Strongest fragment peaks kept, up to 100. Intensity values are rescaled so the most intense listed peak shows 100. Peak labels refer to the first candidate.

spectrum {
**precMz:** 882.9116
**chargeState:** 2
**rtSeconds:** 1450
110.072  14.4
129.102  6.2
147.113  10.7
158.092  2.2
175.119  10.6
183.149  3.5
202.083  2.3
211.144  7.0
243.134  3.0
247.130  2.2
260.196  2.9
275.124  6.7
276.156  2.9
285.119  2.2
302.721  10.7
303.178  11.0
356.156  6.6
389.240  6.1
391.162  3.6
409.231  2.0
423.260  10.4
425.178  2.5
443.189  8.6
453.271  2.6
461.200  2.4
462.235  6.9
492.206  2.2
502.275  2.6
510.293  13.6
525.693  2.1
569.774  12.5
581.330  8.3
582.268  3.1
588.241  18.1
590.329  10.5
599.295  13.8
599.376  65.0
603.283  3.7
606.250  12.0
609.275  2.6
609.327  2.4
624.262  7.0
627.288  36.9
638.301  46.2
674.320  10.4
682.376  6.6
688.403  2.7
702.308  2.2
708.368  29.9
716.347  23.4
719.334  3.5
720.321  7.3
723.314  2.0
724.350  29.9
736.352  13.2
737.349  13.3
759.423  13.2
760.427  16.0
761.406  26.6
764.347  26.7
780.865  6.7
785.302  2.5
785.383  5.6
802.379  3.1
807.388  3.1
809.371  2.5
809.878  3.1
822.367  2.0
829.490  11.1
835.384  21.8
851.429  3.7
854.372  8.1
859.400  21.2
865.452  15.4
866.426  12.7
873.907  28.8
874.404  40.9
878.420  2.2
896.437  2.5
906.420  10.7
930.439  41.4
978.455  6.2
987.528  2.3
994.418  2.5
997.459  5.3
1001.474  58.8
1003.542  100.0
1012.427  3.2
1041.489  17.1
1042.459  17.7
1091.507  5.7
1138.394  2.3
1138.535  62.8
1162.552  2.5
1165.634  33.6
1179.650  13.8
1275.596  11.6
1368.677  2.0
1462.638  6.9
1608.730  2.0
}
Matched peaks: 175.119 y1, 303.178 y3, 603.283 y6, 674.320 y7, 802.379 y8, 859.400 y9, 930.439 y10, 1001.474 y11, 1138.535 y12, 569.774 y12 2+, 1275.596 y13, 638.301 y13 2+, 716.347 y15 2+, 780.865 y16 2+, 809.371 y17 2+, 391.162 b4, 627.288 b6, 764.347 b7, 835.384 b8, 906.420 b9, 1091.507 b11, 1162.552 b12, 1462.638 b15, 158.092 y1-NH3, 609.275 b6-H2O, 723.314 b15-NH3 2+, 599.295 a6, 736.352 a7, 807.388 a8, 878.420 a9, 873.907 p-H2O 2+, 874.404 p-NH3 2+, 247.130 int HH-CO, 275.124 int HH, 110.072 immonium H, 809.878 y17 2+ isotope
Matches: {"FGQ(deam)GVHHAAGQAGNEAGR": "99%"}
PTMs: deamidation on Q3; Elemental formula: C73H109N27O25; Monoisotopic mass: 1763.8088 Da; Share of listed intensity explained: 46%; Cleavages seen: 14 of 17; Source protein: Suprabasin (SBSN, Q6UWP8); Measured neutral mass: 1763.809 Da

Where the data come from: This sample is of Homo sapiens origin. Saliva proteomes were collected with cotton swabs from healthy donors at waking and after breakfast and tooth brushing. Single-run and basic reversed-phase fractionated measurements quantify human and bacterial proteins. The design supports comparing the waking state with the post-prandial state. Proteolysis was carried out with trypsin. The fragments were produced by HCD.